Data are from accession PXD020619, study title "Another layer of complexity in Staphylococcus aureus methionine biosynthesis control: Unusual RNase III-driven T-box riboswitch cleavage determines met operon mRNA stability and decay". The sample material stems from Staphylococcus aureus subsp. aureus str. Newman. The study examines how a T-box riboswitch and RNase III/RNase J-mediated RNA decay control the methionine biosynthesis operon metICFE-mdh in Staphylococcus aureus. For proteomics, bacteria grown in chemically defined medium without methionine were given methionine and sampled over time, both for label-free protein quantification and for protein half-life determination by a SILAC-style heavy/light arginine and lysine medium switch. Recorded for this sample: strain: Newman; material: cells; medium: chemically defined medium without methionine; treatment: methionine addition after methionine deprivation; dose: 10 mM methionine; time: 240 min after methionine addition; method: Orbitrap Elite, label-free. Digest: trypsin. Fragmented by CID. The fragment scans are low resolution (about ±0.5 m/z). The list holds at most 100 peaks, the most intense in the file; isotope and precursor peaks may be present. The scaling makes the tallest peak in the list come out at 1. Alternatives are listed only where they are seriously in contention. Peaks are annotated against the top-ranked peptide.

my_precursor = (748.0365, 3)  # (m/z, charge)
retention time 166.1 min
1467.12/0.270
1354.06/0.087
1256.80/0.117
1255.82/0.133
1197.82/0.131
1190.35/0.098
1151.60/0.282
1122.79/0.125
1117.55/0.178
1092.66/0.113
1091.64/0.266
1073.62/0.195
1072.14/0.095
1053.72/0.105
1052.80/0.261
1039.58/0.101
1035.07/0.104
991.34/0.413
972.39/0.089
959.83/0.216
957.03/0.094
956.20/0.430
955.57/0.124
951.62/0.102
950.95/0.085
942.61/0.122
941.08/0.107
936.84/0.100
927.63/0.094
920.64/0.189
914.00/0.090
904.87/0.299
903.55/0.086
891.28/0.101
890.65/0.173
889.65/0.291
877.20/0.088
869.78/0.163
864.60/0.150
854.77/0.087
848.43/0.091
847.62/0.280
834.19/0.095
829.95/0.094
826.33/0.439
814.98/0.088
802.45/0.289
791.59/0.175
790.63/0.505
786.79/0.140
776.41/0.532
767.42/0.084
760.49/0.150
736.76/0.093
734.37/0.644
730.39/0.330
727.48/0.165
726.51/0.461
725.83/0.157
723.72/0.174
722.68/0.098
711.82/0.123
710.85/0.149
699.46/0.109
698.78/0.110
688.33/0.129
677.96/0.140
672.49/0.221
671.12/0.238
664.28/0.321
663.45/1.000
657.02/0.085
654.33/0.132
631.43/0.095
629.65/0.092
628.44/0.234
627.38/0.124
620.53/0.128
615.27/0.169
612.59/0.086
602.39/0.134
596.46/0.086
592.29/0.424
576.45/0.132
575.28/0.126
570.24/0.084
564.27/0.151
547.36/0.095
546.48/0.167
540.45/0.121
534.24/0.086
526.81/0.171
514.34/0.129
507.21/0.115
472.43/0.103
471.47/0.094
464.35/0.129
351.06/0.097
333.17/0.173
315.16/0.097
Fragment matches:
* 333.17 = y3
* 464.35 = y4
* 592.29 = y5
* 663.45 = y6
* 776.41 = y7
* 847.62 = y8
* 1091.64 = y10
* 546.48 = y10 2+
* 514.34 = b4
* 627.38 = b5
* 726.51 = b6
* 889.65 = b7
* 1052.80 = b8
* 1151.60 = b9
* 576.45 = b9 2+
* 790.63 = b13 2+
* 826.33 = b14 2+
* 955.57 = b16 2+
* 991.34 = b17 2+
* 664.28 = y6 M+1
* 727.48 = b6 M+1
* 848.43 = y8 M+1
* 890.65 = b7 M+1
* 1053.72 = b8 M+1
* 1092.66 = y10 M+1
Candidate: [Carbamidomethyl]-IVDEIVYYVDEAIAQMADK (confidence 60%) / IVD[Carbamidomethyl]EIVYYVDEAIAQMADK (confidence 5%) / IVDE[Carbamidomethyl]IVYYVDEAIAQMADK (confidence 5%)
Neutral mass: 2241.088 Da